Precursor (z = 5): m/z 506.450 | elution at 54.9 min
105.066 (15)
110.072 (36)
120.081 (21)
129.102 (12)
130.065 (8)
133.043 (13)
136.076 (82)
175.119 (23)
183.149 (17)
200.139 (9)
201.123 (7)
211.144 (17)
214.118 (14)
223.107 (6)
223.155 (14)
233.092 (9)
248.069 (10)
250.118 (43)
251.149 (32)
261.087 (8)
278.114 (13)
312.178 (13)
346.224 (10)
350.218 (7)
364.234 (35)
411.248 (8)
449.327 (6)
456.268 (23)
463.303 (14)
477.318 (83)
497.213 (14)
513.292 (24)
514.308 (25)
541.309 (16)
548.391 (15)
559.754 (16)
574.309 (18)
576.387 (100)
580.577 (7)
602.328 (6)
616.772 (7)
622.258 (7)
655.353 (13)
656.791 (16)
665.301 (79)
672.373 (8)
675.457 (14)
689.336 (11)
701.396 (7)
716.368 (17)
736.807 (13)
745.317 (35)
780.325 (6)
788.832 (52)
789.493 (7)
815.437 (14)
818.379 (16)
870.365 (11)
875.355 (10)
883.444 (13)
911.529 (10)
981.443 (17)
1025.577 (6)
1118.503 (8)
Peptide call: HLILVVNYSC(cam)PNHYEDYVHR, near certain, 99%
Share of listed intensity explained: 72%
Backbone bonds with an ion: 18 of 19
From protein: Probable ATP-dependent RNA helicase DDX46 (DDX46, Q7L014)
Location: 687-706
Order not fixed by the main ion series: H1-L2
Peak identities:
ion	m/z
imm(H)	110.072
imm(C(cam))	133.043
imm(Y)	136.076
y1	175.119
internal VN	214.118
a2	223.155
internal SC(cam)	248.069
internal NY-CO	250.118
b2	251.149
internal NY	278.114
y2	312.178
b3-H2O	346.224
b3	364.234
y3	411.248
a4	449.327
b4	477.318
y11+++	497.213
a5	548.391
y8++	559.754
y4	574.309
b5	576.387
y13+++	580.577
y9++	616.772
y10-NH3++	656.791
y10++	665.301
b6	675.457
y5	689.336
y11-NH3++	736.807
y11++	745.317
y12-NH3++	780.325
y12++	788.832
b7	789.493
y6	818.379
y13++	870.365
y7	981.443
y8	1118.503

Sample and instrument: The biological source of the sample is Homo sapiens. Recorded for this sample: extract: K-GG peptide immunoprecipitation; dose: 15 mg protein input. Digestion protease: trypsin. The technique used to fragment the peptides was HCD.